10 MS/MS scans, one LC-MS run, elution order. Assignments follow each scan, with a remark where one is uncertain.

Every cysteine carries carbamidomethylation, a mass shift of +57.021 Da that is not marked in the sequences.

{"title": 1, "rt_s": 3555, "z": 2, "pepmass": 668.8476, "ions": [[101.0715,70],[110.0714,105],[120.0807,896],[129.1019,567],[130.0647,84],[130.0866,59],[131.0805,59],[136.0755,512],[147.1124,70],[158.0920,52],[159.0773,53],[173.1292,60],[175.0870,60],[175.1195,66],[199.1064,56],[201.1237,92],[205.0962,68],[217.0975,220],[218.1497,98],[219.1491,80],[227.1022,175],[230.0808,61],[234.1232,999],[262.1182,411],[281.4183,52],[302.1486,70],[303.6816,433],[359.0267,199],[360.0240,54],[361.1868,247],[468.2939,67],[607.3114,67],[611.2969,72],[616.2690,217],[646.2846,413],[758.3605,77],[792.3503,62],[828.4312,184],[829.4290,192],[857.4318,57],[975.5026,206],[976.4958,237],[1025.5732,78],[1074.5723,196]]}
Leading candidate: none found
Observed mass: 1335.681 Da

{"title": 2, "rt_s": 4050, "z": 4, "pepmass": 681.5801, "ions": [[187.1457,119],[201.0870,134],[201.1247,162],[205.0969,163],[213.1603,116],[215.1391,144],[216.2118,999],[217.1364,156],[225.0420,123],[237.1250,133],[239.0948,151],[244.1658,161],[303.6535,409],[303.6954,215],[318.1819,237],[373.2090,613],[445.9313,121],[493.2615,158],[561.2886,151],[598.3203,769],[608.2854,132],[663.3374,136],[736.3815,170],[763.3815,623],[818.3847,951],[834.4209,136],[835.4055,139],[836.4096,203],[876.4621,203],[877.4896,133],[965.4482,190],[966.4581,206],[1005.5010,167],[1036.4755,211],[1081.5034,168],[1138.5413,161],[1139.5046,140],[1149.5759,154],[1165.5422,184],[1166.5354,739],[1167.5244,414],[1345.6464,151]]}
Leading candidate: FGIMNTDSNDRIVEFEEKPEQPK
Estimated probability: 0.60
Observed mass: 2722.291 Da
Annotation: 244.17 = y2+, 598.32 = y5+, 205.10 = b2+, 318.18 = b3+, 1167.52 = b20-H2O++
Likely interfering peptide: RNMTSLDFAEITTSTPEK, 3+, precursor 681.00. Ions: 373.21 = y3+, 561.29 = y5+, 763.38 = y7+, 818.38 = b7+, 876.46 = y8+, 965.45 = b8+

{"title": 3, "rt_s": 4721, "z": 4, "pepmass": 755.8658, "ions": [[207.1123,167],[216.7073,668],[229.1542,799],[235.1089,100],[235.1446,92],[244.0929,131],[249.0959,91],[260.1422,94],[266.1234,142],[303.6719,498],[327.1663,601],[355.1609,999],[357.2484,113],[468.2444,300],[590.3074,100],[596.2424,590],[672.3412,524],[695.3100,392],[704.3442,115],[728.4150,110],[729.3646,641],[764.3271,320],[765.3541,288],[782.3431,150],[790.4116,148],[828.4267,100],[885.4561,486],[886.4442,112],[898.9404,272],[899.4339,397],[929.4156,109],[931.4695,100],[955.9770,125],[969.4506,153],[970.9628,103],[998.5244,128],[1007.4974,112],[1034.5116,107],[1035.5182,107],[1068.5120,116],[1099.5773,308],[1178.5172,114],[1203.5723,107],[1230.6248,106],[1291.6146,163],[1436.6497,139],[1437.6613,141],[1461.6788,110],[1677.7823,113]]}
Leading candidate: not identified
Observed mass: 3019.434 Da

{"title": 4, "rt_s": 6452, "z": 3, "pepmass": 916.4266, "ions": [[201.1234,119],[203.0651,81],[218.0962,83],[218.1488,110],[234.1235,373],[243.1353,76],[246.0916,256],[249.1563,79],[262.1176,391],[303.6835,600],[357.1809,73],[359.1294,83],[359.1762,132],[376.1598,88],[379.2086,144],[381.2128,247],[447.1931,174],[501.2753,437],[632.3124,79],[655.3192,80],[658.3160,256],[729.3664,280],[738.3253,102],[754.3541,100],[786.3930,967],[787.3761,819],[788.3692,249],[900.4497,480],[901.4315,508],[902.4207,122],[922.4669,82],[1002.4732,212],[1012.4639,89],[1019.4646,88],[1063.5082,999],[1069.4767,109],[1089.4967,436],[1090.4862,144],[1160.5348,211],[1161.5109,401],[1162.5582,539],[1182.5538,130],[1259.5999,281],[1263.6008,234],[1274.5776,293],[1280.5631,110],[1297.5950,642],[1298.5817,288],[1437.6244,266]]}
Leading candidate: unassigned
Observed mass: 2746.258 Da

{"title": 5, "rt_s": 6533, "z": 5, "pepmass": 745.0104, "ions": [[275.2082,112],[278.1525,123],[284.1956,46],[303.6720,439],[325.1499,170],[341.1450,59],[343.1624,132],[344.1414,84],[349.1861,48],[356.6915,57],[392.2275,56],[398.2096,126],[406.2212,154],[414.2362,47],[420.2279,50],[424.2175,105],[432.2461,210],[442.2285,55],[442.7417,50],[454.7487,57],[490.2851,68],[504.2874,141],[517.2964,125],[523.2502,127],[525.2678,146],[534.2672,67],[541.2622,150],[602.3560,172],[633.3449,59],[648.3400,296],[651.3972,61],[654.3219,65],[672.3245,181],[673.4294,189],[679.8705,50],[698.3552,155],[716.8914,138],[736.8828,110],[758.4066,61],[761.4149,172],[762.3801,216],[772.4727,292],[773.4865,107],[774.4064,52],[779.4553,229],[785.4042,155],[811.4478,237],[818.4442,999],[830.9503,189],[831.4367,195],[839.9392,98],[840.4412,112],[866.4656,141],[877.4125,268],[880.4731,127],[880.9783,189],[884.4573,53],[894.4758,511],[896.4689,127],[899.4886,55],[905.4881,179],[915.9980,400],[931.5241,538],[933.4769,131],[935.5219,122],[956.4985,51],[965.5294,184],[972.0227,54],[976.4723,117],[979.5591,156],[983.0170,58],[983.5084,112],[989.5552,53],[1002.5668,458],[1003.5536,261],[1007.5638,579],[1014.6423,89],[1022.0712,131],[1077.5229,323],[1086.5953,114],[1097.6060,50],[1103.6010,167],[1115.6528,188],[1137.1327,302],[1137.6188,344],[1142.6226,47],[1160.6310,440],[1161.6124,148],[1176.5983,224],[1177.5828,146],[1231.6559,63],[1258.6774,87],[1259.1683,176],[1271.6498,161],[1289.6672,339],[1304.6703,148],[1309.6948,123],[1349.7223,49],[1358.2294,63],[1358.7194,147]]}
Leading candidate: unassigned
Observed mass: 3720.016 Da
Part of the spectrum fits: SIEGTALGIMEQLK, 2+, precursor 745.40. Ions: 517.30 = y4+, 648.34 = y5+, 818.44 = y7+, 931.52 = y8+, 1002.57 = y9+, 1160.63 = y11+

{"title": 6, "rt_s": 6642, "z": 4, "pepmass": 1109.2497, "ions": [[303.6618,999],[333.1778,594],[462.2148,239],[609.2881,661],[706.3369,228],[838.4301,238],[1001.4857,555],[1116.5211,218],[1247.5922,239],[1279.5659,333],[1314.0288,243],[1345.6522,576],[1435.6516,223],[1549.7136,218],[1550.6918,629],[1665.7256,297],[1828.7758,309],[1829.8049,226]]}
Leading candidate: no confident match
Observed mass: 4432.970 Da
Part of the spectrum fits: AIETAGYKPGEEVFLGFDCASSEFYDNGVYDYTKFEGEK, 4+, precursor 1109.00. Ions: 333.18 = y3+, 609.29 = y5+, 706.34 = b7+, 838.43 = y7+, 1116.52 = y9+, 1549.71 = y13+

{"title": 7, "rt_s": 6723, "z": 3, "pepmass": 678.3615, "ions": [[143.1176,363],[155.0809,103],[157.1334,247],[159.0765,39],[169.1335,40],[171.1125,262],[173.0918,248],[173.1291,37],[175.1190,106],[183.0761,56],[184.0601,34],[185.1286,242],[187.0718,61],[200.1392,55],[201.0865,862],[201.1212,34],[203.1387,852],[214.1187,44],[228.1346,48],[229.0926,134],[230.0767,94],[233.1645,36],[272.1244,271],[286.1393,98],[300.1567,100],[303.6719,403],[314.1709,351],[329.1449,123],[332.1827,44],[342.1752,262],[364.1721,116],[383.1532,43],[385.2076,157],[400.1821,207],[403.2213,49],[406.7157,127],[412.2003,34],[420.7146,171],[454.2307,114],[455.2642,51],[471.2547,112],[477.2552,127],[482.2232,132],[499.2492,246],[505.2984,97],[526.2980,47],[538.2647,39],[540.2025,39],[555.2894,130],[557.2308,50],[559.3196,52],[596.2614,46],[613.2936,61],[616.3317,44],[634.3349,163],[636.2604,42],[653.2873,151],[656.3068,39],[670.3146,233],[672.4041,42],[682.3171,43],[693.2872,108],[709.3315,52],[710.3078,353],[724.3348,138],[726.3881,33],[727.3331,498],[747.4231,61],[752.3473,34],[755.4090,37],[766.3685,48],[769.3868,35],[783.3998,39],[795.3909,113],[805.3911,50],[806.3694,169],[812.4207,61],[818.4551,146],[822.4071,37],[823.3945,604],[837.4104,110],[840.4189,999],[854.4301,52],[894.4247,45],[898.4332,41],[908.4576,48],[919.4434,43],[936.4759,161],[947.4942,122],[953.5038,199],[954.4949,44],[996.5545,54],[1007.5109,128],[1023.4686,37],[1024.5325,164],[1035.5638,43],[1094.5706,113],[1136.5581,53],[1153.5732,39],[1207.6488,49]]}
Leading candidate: unknown
Observed mass: 2032.063 Da
Part of the spectrum fits: GELVDNEALFEALETGTVK, 3+, precursor 679.01. Ions: 187.07 = b2+, 300.16 = b3+, 505.30 = y5+, 747.42 = y7+, 1094.57 = y10+, 1207.65 = y11+

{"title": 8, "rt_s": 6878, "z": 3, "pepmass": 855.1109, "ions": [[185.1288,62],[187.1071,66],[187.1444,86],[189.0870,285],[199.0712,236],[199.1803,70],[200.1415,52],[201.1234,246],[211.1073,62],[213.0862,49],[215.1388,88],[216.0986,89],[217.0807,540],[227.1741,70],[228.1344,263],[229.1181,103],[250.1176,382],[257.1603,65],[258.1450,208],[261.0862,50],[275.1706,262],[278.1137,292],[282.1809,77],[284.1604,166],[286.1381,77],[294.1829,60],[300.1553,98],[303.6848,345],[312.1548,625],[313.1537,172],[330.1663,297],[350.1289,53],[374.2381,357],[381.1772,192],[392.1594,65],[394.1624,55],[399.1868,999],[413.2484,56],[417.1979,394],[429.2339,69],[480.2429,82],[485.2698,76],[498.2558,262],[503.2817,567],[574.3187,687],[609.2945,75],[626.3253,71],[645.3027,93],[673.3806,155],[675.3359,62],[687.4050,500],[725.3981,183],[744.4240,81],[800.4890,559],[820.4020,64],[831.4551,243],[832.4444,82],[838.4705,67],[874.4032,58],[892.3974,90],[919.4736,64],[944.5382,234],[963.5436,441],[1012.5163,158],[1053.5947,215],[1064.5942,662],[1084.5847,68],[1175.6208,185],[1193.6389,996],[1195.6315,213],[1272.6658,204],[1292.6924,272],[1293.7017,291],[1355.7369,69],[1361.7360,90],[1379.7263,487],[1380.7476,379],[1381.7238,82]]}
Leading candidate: unassigned
Observed mass: 2562.311 Da
Part of the spectrum fits: DTLSVETYLLAEVQK, 2+, precursor 854.96. Ions: 217.08 = b2+, 275.17 = y2+, 330.17 = b3+, 374.24 = y3+, 417.20 = b4+, 503.28 = y4+, 574.32 = y5+, 687.41 = y6+, 800.49 = y7+, 1064.59 = y9+, 1193.64 = y10+

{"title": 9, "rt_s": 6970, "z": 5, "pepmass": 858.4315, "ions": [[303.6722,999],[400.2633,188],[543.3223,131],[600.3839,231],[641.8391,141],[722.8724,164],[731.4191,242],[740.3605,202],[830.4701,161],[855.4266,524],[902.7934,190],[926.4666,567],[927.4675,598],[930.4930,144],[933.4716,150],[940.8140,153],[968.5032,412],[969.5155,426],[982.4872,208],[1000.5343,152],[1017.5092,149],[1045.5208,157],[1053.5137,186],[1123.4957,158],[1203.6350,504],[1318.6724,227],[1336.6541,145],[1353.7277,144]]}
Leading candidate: no confident match
Observed mass: 4287.121 Da

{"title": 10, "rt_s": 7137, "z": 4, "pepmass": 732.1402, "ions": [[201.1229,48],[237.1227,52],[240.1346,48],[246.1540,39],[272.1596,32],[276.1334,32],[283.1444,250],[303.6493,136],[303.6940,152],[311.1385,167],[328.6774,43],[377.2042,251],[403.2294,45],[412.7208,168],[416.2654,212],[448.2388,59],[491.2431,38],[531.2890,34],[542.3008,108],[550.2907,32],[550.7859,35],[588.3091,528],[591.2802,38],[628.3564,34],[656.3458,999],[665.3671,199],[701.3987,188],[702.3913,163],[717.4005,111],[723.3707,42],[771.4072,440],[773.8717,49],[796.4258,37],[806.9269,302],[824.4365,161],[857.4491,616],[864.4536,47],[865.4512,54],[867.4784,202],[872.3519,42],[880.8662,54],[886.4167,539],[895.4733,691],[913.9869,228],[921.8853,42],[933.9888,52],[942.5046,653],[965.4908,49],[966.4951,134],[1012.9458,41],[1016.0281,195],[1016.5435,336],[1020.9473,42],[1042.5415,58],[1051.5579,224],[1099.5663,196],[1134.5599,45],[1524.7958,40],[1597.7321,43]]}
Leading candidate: unassigned
Observed mass: 2924.532 Da

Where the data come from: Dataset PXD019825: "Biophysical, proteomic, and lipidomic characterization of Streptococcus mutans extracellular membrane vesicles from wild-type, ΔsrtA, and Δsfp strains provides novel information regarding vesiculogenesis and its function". The biological source of the sample is Streptococcus mutans serotype C. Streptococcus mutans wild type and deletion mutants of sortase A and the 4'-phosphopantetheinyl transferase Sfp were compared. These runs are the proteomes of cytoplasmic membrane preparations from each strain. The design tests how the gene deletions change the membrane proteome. Conditions of this sample: material: cytoplasmic membrane; medium: Terleckyj defined medium; genotype: wild type. The proteins had been digested by trypsin. MS instrument: Q Exactive HF.